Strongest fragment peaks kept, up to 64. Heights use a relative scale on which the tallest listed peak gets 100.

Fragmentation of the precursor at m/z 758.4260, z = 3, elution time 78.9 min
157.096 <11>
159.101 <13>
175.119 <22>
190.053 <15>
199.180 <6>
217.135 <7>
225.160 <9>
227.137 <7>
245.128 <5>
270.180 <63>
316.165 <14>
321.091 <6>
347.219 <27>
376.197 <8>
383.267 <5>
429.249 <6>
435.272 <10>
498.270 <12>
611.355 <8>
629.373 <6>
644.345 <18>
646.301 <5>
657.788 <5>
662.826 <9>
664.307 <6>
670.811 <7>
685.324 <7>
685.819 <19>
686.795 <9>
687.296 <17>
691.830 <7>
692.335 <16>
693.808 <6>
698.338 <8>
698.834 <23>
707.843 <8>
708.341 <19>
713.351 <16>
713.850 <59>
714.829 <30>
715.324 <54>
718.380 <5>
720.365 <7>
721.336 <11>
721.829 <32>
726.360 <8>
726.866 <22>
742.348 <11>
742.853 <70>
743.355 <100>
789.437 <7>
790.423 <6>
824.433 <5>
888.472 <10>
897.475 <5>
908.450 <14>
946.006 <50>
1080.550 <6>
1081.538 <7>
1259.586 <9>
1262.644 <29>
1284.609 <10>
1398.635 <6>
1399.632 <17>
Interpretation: GVLIPFALSLPEKPPRGEQGAP
P(correct): 90%
PTMs: none
Molecular formula: C105H169N27O29
Mass error: -0.8 ppm
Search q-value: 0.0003
Protein match: Kelch repeat and BTB domain-containing protein 11 (KBTBD11, O94819)
Position in protein: 602-623
Protein's organism: Homo sapiens
Matched peaks: 157.096 is b2; 270.180 is b3; 383.267 is b4; 888.472 is y17-H2O++; 897.475 is y17++; 908.450 is y9; 946.006 is y18++; 1262.644 is y12

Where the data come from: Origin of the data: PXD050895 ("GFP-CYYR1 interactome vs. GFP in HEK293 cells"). Source organism: Homo sapiens. Sample conditions: strain: HEK293; material: cell lysate; extract: GFP-Trap affinity pull-down. Cleavage enzyme: trypsin. Run on Q Exactive HF-X, fragmented with HCD.